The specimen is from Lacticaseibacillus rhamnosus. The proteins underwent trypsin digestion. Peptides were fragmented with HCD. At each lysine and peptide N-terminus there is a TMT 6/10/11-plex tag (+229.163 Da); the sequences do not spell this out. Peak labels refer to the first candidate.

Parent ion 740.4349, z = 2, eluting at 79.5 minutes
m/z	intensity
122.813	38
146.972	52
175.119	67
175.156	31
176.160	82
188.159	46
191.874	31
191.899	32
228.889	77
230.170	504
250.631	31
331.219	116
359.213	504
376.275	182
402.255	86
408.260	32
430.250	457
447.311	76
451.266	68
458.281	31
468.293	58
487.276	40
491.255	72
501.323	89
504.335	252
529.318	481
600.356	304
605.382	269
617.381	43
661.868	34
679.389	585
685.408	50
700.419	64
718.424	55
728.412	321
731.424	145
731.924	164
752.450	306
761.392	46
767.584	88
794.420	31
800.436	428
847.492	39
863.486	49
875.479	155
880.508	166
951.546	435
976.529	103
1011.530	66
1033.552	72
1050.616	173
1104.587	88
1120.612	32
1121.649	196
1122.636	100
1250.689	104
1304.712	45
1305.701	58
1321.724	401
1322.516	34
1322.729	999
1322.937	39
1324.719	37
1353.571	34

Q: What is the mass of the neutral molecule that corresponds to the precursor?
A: The calculation (m/z − 1.00728) × 2 returns 1478.855 Da.

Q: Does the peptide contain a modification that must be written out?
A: No reportable modification.

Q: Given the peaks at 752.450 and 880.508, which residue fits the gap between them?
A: Subtraction gives 128.058, which matches the residue mass of glutamine (Q) (128.059).

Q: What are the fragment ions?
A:
230.170  cleaved tag
331.219  a1
359.213  b1
376.275  y1
402.255  a2
430.250  b2
447.311  y2
501.323  a3
504.335  y3
529.318  b3
600.356  b4
605.382  y4
700.419  a5
728.412  b5
731.424  prec-H2O²⁺
731.924  prec-NH3²⁺
752.450  y5
847.492  a6
863.486  y6-NH3
875.479  b6
880.508  y6
951.546  y7
976.529  b7
1033.552  b8
1050.616  y8
1104.587  b9
1121.649  y9

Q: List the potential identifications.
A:
#1 EAVAQFTGAK, probability 99%

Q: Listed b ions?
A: b1, b2, b3, b4, b5, b6, b7, b8 and b9.

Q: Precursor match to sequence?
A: The expected m/z is 740.4322, making the error +3.6 ppm.